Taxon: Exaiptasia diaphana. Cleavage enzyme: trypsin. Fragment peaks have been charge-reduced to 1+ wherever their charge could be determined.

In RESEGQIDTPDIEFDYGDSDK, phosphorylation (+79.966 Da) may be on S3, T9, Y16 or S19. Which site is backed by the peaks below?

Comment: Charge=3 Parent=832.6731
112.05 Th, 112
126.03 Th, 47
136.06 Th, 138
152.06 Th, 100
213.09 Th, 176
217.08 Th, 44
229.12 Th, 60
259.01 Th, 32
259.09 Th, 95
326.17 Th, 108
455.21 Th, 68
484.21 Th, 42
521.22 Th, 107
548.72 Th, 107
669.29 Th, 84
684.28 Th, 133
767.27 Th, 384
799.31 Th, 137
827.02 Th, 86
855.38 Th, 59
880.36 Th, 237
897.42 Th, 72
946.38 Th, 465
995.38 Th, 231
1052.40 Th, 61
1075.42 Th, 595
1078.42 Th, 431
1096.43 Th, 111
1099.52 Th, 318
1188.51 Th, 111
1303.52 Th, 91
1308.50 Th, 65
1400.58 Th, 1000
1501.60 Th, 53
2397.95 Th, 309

The peptide is RES[Phospho]EGQIDTPDIEFDYGDSDK, with the modification on S3. S3, not T9, is consistent with b6 at 767.27, b7 at 880.36 and b8 at 995.38. The ion evidence from y8 at 946.38, y9 at 1075.42 and y12 at 1400.58 matches a modified S3 and not a modification on Y16. S3 accounts for y8 at 946.38, y9 at 1075.42 and y12 at 1400.58, which S19 cannot do.

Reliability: 0.99
Fragment matches:
213.09 PD internal
217.08 DT internal
229.12 ID internal
326.17 PDI internal
455.21 PDIE internal
484.21 b4-H3PO4
521.22 y5
548.72 b9++
669.29 b6-H3PO4
684.28 y6
767.27 b6
799.31 y7
880.36 b7
946.38 y8
995.38 b8
1075.42 y9
1078.42 b9-H2O
1096.43 b9
1188.51 y10
1303.52 y11
1308.50 b11
1400.58 y12